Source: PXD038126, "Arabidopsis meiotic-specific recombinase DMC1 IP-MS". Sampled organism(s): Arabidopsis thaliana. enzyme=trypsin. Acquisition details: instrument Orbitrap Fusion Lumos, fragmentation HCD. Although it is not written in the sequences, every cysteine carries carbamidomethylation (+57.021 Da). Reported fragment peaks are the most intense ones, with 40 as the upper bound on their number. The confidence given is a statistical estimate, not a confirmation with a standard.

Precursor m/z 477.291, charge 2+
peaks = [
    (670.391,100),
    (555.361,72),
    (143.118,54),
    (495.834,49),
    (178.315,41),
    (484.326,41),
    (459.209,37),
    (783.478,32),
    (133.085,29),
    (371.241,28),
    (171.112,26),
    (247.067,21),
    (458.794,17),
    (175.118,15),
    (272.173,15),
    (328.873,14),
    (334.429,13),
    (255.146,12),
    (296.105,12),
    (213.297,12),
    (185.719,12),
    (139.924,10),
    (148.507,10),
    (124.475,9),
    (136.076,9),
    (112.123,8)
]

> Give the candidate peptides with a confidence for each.
1. GLLDAIVPR	99%

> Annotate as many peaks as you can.
a(2) 143.118, b(2) 171.112, y(1) 175.118, y(2)-NH3 255.146, y(2) 272.173, y(3) 371.241, y(4) 484.326, y(5) 555.361, y(6) 670.391, y(7) 783.478

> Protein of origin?
Acetyl-coenzyme A carboxylase carboxyl transferase subunit beta, chloroplastic (accD, P56765), residues 458 to 466.